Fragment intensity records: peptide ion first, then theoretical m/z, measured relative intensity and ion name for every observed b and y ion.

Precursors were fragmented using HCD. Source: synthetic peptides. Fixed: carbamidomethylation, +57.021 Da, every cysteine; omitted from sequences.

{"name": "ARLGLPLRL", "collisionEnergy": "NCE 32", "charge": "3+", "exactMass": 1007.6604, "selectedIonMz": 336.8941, "data": {"132.102": [15, "y1"], "228.146": [25, "b2"], "249.674": [40, "y4^2"], "288.203": [44, "y2"], "341.230": [7, "b3"], "398.251": [99, "b4"], "401.287": [71, "y3"], "498.340": [100, "y4"], "511.335": [16, "b5"]}}

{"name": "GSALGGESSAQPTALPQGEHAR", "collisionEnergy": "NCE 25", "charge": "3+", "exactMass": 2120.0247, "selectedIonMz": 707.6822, "data": {"175.119": [3, "y1"], "216.098": [13, "b3"], "246.156": [3, "y2"], "329.182": [17, "b4"], "386.203": [7, "b5"], "397.699": [51, "y7^2"], "443.225": [3, "b6"], "454.241": [8, "y8^2"], "489.759": [3, "y9^2"], "569.279": [6, "y5"], "572.267": [12, "b7"], "588.810": [39, "y11^2"], "652.839": [5, "y12^2"], "659.299": [4, "b8"], "688.357": [10, "y13^2"], "697.338": [6, "y6"], "731.873": [12, "y14^2"], "746.332": [2, "b9"], "775.390": [23, "y15^2"], "794.390": [100, "y7"], "817.369": [4, "b10"], "839.911": [8, "y16^2"], "868.422": [22, "y17^2"], "896.932": [64, "y18^2"], "907.474": [13, "y8"], "945.427": [17, "b11"], "953.474": [4, "y19^2"], "978.512": [7, "y9"], "1079.559": [2, "y10"], "1143.528": [1, "b13"], "1176.612": [27, "y11"], "1214.565": [7, "b14"], "1327.649": [4, "b15"]}}

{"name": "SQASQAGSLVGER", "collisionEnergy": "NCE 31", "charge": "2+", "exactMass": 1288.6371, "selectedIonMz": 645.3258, "data": {"175.119": [20, "y1"], "216.098": [100, "b2"], "287.135": [43, "b3"], "361.183": [25, "y3"], "374.167": [6, "b4"], "460.251": [8, "y4"], "573.263": [7, "b6"], "660.367": [16, "y6"], "717.389": [77, "y7"], "788.426": [70, "y8"], "916.485": [42, "y9"], "986.490": [5, "b11"], "1003.517": [68, "y10"], "1074.554": [84, "y11"]}}

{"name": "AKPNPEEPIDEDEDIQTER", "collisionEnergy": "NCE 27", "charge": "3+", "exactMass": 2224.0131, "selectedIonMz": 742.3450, "data": {"175.119": [18, "y1"], "200.139": [48, "b2"], "304.162": [14, "y2"], "383.690": [8, "b7^2"], "405.209": [57, "y3"], "411.235": [8, "b4"], "432.217": [35, "b8^2"], "488.759": [5, "b9^2"], "533.268": [93, "y4"], "546.272": [9, "b10^2"], "637.330": [11, "b6"], "646.352": [41, "y5"], "668.307": [11, "b12^2"], "730.331": [31, "y12^2"], "732.828": [13, "b13^2"], "761.379": [73, "y6"], "766.373": [100, "b7"], "790.342": [19, "b14^2"], "863.426": [15, "b8"], "890.421": [47, "y7"], "907.900": [12, "y15^2"], "976.510": [46, "b9"], "1005.448": [50, "y8"], "1013.448": [13, "y17^2"], "1091.537": [31, "b10"], "1134.491": [23, "y9"], "1220.579": [11, "b11"], "1249.518": [65, "y10"]}}

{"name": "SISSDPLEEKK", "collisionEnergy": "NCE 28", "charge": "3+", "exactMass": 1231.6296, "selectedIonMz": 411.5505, "data": {"147.113": [10, "y1"], "201.123": [29, "b2"], "275.208": [17, "y2"], "288.155": [2, "b3"], "323.692": [1, "y5^2"], "372.219": [90, "y6^2"], "404.250": [9, "y3"], "429.732": [23, "y7^2"], "473.248": [12, "y8^2"], "516.764": [84, "y9^2"], "533.293": [22, "y4"], "573.306": [2, "y10^2"], "587.267": [1, "b6"], "646.377": [14, "y5"], "743.430": [100, "y6"], "858.457": [25, "y7"], "945.489": [4, "y8"], "1032.521": [1, "y9"]}}

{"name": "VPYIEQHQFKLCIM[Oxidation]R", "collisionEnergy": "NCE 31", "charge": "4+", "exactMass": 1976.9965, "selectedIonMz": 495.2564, "data": {"175.119": [49, "y1"], "197.128": [37, "b2"], "418.728": [13, "y6^2"], "473.276": [69, "b4"], "492.262": [25, "y7^2"], "540.278": [50, "y12^3"], "594.632": [82, "y13^3"], "624.821": [13, "y9^2"], "626.983": [89, "y14^3"], "688.850": [15, "y10^2"], "708.353": [24, "y5"], "753.371": [100, "y11^2"], "809.913": [71, "y12^2"], "891.445": [46, "y13^2"], "983.516": [18, "y7"], "1111.575": [12, "y8"]}}

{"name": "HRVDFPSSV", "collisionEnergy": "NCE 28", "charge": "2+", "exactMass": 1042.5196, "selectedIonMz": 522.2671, "data": {"118.086": [22, "y1"], "205.118": [46, "y2"], "294.167": [9, "b2"], "328.169": [20, "b5^2"], "376.696": [36, "b6^2"], "389.203": [38, "y4"], "420.212": [38, "b7^2"], "508.263": [34, "b4"], "655.331": [100, "b5"], "839.416": [41, "b7"]}}

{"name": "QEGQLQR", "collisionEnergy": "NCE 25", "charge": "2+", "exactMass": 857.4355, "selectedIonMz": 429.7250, "data": {"175.119": [60, "y1"], "258.108": [11, "b2"], "303.178": [79, "y2"], "315.130": [37, "b3"], "416.262": [98, "y3"], "601.342": [100, "y5"], "730.384": [14, "y6"]}}

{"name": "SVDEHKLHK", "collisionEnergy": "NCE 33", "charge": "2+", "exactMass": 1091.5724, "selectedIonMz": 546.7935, "data": {"147.113": [64, "y1"], "187.108": [60, "b2"], "284.172": [48, "y2"], "302.135": [41, "b3"], "331.708": [13, "y5^2"], "396.230": [20, "y6^2"], "397.256": [33, "y3"], "431.177": [4, "b4"], "453.743": [86, "y7^2"], "473.741": [46, "b8^2"], "503.277": [17, "y8^2"], "525.351": [30, "y4"], "568.236": [23, "b5"], "662.410": [42, "y5"], "696.331": [34, "b6"], "809.415": [41, "b7"], "906.479": [100, "y7"], "946.474": [34, "b8"]}}

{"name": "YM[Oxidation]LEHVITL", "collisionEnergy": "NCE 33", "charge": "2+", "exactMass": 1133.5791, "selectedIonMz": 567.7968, "data": {"132.102": [31, "y1"], "233.150": [100, "y2"], "311.106": [30, "b2"], "345.649": [40, "b5^2"], "346.234": [2, "y3"], "395.184": [30, "b6^2"], "424.190": [8, "b3"], "451.726": [2, "b7^2"], "502.250": [4, "b8^2"], "553.233": [11, "b4"], "582.361": [5, "y5"], "690.292": [100, "b5"], "711.404": [4, "y6"], "789.360": [84, "b6"], "824.488": [6, "y7"], "902.444": [27, "b7"], "971.523": [6, "y8"], "1003.492": [4, "b8"]}}

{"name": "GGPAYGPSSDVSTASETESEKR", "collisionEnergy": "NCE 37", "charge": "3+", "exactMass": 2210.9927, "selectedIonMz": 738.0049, "data": {"115.050": [6, "b2"], "175.119": [50, "y1"], "212.103": [93, "b3"], "283.140": [57, "b4"], "303.214": [38, "y2"], "446.203": [9, "b5"], "519.289": [24, "y4"], "648.331": [12, "y5"], "749.379": [40, "y6"], "855.395": [17, "y16^2"], "878.421": [24, "y7"], "883.906": [26, "y17^2"], "965.437": [78, "y18^2"], "965.453": [78, "y8"], "1036.491": [46, "y9"], "1137.538": [38, "y10"], "1224.570": [100, "y11"], "1323.639": [26, "y12"], "1438.666": [9, "y13"], "1525.698": [15, "y14"], "1612.730": [10, "y15"]}}

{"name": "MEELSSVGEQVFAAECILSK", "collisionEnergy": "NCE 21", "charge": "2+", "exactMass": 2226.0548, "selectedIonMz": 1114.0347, "data": {"147.113": [6, "y1"], "234.145": [21, "y2"], "261.090": [4, "b2"], "347.229": [19, "y3"], "390.133": [21, "b3"], "460.313": [5, "y4"], "503.217": [16, "b4"], "590.249": [16, "b5"], "620.344": [16, "y5"], "677.281": [5, "b6"], "749.386": [20, "y6"], "776.349": [23, "b7"], "820.423": [29, "y7"], "833.371": [5, "b8"], "891.460": [38, "y8"], "919.472": [12, "y17^2"], "962.414": [9, "b9"], "983.993": [11, "y18^2"], "1038.529": [50, "y9"], "1090.472": [13, "b10"], "1137.597": [19, "y10"], "1189.541": [25, "b11"], "1265.656": [23, "y11"], "1336.609": [10, "b12"], "1394.698": [19, "y12"], "1451.720": [100, "y13"], "1478.683": [7, "b14"], "1550.788": [22, "y14"], "1637.820": [16, "y15"], "1724.852": [17, "y16"]}}

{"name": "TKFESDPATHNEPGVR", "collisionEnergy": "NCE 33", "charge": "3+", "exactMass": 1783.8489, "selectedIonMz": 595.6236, "data": {"175.119": [10, "y1"], "230.150": [38, "b2"], "377.218": [15, "b3"], "404.707": [11, "y7^2"], "428.262": [35, "y4"], "455.230": [19, "y8^2"], "506.261": [5, "b4"], "539.275": [100, "y10^2"], "557.304": [8, "y5"], "596.789": [21, "y11^2"], "640.305": [21, "y12^2"], "671.347": [25, "y6"], "704.826": [23, "y13^2"], "708.320": [15, "b6"], "778.360": [88, "y14^2"], "808.406": [22, "y7"], "909.454": [11, "y8"], "980.491": [8, "y9"], "1077.544": [15, "y10"], "1279.603": [5, "y12"]}}

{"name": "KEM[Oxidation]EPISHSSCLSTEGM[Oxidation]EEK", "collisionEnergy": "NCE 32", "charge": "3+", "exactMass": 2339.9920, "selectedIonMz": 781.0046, "data": {"147.113": [33, "y1"], "258.145": [29, "b2"], "276.155": [27, "y2"], "405.180": [9, "b3"], "484.729": [52, "b8^2"], "528.245": [83, "b9^2"], "534.223": [24, "b4"], "571.761": [14, "b10^2"], "609.255": [41, "y5"], "651.776": [56, "b11^2"], "708.318": [45, "b12^2"], "744.360": [36, "b6"], "751.834": [26, "b13^2"], "799.327": [25, "y14^2"], "831.392": [46, "b7"], "839.345": [47, "y7"], "895.390": [30, "b16^2"], "904.396": [52, "y16^2"], "926.377": [100, "y8"], "968.451": [11, "b8"], "1033.429": [13, "b18^2"], "1039.461": [39, "y9"], "1042.434": [14, "y18^2"], "1106.956": [36, "y19^2"], "1199.492": [24, "y10"], "1286.524": [30, "y11"], "1373.556": [15, "y12"]}}